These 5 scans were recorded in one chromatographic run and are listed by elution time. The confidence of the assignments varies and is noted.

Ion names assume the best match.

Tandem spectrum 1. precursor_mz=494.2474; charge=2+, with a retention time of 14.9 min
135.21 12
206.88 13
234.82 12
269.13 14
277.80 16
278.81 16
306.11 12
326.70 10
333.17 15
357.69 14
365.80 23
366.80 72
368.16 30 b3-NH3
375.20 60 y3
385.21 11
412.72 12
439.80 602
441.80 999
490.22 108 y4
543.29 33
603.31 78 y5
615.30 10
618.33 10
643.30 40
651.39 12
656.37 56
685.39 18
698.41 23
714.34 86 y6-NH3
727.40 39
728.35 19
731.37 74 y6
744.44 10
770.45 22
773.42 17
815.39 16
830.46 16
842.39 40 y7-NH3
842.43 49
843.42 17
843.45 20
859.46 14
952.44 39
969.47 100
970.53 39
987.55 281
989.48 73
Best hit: QQQLDAER (good, 90%)
Modified residues: none | Monoisotopic mass: 986.4781 Da | Precursor error: +2.1 ppm | Cleavages seen: 4 of 7 | Source protein: Gem-associated protein 8 (GEMIN8, Q9NWZ8) | Organism: Homo sapiens | Precursor neutral mass: 986.480 Da

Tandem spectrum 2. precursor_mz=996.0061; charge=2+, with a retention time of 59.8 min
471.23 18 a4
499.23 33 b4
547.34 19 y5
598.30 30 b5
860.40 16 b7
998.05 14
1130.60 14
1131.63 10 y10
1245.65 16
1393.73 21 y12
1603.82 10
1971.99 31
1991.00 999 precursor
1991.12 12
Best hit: FVDHVFDEQVIDSLTVK (good, 90%)
Modified residues: none | Monoisotopic mass: 1990.0048 Da | Precursor error: -3.6 ppm | Cleavages seen: 4 of 16 | Source protein: Dolichyl-diphosphooligosaccharide--protein glycosyltransferase subunit 1 (RPN1, P04843) | Organism: Homo sapiens | Precursor neutral mass: 1989.998 Da

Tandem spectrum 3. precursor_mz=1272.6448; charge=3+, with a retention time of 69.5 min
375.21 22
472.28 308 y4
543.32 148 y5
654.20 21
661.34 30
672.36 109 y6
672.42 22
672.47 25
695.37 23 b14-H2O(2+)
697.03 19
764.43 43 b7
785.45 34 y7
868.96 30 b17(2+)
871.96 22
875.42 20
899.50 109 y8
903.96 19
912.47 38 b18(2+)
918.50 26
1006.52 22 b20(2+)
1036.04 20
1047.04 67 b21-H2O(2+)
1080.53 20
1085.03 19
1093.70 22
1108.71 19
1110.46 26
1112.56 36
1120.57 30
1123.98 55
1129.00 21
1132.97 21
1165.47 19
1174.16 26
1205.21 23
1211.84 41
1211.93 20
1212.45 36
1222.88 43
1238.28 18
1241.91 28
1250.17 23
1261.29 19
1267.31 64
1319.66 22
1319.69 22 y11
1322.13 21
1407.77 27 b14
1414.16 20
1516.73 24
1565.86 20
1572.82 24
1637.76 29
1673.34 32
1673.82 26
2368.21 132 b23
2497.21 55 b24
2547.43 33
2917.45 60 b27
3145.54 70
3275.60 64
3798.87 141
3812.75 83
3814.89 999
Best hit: LLISHEAPLTGGFASEISSTVQEEC[Carbamidomethyl]FLNLEAPISR (good, 90%)
Modified residues: carbamidomethylation on C25 | Monoisotopic mass: 3814.9088 Da | Precursor error: +1.0 ppm | Cleavages seen: 12 of 34 | Source protein: 2-oxoisovalerate dehydrogenase subunit beta, mitochondrial (BCKDHB, P21953) | Organism: Homo sapiens | Precursor neutral mass: 3814.913 Da

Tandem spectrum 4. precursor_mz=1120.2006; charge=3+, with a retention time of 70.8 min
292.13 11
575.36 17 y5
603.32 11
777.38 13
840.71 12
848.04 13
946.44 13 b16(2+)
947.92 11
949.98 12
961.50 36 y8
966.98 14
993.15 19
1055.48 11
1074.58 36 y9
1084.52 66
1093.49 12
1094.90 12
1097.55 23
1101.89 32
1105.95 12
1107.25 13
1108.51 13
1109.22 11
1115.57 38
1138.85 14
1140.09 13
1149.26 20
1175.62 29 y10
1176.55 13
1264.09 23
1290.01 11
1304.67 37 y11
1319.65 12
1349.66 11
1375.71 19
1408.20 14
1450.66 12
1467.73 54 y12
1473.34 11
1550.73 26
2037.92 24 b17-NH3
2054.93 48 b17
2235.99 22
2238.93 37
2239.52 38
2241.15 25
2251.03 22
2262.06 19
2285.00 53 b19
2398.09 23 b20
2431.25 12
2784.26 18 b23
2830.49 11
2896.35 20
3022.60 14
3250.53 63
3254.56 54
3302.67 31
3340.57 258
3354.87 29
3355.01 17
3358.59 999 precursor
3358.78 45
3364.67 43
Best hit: QVLDNLTM[Oxidation]EKSDLEMQYETLQEELMALK (speculative, 35%); else QVLDNLTMEKSDLEM[Oxidation]QYETLQEELMALK (speculative, 25%)
Precursor neutral mass: 3357.580 Da

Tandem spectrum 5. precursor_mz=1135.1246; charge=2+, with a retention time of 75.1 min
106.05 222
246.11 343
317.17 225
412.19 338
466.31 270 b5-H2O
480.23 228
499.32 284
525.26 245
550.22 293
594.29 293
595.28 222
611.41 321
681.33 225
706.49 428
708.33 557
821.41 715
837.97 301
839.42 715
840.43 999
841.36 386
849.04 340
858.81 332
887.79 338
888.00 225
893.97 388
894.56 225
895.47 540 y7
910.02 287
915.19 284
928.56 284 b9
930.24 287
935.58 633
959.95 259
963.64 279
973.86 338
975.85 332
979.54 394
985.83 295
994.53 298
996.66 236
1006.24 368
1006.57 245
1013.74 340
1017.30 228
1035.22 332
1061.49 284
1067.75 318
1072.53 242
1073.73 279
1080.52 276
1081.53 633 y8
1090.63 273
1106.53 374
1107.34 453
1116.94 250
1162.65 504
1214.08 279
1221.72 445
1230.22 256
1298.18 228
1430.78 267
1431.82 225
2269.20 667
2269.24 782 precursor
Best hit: LGLISPAYLFLWPEAFLYR (tentative, 60%)
Precursor neutral mass: 2268.235 Da

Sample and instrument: Sample from Homo sapiens. Sample conditions: strain: FreeStyle 293-F; material: cells; treatment: vehicle (DMSO); time: 10 min. Proteolysis: trypsin.